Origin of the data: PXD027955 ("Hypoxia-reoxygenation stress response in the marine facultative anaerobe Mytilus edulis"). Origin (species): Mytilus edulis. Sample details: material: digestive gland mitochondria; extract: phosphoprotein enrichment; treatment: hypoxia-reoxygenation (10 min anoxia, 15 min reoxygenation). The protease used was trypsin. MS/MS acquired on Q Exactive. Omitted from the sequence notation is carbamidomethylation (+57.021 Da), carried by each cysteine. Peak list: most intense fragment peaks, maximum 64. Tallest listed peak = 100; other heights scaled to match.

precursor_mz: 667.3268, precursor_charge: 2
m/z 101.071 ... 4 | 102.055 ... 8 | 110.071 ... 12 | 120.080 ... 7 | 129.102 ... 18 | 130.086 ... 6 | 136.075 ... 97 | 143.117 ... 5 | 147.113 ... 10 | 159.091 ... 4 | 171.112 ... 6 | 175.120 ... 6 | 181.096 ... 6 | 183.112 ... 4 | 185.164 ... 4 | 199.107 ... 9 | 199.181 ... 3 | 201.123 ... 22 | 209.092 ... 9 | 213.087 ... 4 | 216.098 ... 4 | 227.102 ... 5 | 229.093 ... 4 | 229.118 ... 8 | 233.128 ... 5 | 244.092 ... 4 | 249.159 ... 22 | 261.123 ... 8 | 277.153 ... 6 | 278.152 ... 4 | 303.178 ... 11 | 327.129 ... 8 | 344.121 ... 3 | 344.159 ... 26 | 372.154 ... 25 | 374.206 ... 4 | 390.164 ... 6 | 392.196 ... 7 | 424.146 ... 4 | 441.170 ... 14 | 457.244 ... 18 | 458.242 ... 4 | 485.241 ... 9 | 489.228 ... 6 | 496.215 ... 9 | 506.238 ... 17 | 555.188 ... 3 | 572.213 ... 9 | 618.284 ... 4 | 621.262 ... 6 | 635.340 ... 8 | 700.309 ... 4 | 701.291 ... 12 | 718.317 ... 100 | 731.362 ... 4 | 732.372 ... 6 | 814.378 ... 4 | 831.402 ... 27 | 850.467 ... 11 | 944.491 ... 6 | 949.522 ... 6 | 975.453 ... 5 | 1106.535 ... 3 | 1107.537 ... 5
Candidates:
1. EPYLLPDNNMK (0.99)
Mass error: +0.5 ppm | Matched intensity: 67% | Backbone bonds with an ion: 9 of 10 | Order taken from the database: E1-P2
Peak annotations:
m/z 101.071 ... 4 unassigned | 102.055 ... 8 a1 | 110.071 ... 12 unassigned | 120.080 ... 7 unassigned | 129.102 ... 18 y1-H2O | 130.086 ... 6 y1-NH3 | 136.075 ... 97 Imm-Y | 143.117 ... 5 unassigned | 147.113 ... 10 y1 | 159.091 ... 4 unassigned | 171.112 ... 6 unassigned | 175.120 ... 6 unassigned | 181.096 ... 6 unassigned | 183.112 ... 4 unassigned | 185.164 ... 4 unassigned | 199.107 ... 9 a2 | 199.181 ... 3 unassigned | 201.123 ... 22 unassigned | 209.092 ... 9 b2-H2O | 213.087 ... 4 int. PD | 216.098 ... 4 unassigned | 227.102 ... 5 b2 | 229.093 ... 4 int. NN | 229.118 ... 8 unassigned | 233.128 ... 5 unassigned | 244.092 ... 4 unassigned | 249.159 ... 22 int. YL-CO | 261.123 ... 8 y2-NH3 | 277.153 ... 6 int. YL | 278.152 ... 4 y2 | 303.178 ... 11 unassigned | 327.129 ... 8 int. PDN | 344.121 ... 3 int. DNN | 344.159 ... 26 unassigned | 372.154 ... 25 b3-H2O | 374.206 ... 4 int. PYL | 390.164 ... 6 b3 | 392.196 ... 7 y3 | 424.146 ... 4 unassigned | 441.170 ... 14 int. PDNN | 457.244 ... 18 unassigned | 458.242 ... 4 unassigned | 485.241 ... 9 b4-H2O | 489.228 ... 6 unassigned | 496.215 ... 9 unassigned | 506.238 ... 17 y4 | 555.188 ... 3 unassigned | 572.213 ... 9 int. PDNNM | 618.284 ... 4 unassigned | 621.262 ... 6 y5 | 635.340 ... 8 unassigned | 700.309 ... 4 y6-H2O | 701.291 ... 12 y6-NH3 | 718.317 ... 100 y6 | 731.362 ... 4 unassigned | 732.372 ... 6 unassigned | 814.378 ... 4 y7-NH3 | 831.402 ... 27 y7 | 850.467 ... 11 unassigned | 944.491 ... 6 y8 | 949.522 ... 6 unassigned | 975.453 ... 5 unassigned | 1106.535 ... 3 unassigned | 1107.537 ... 5 y9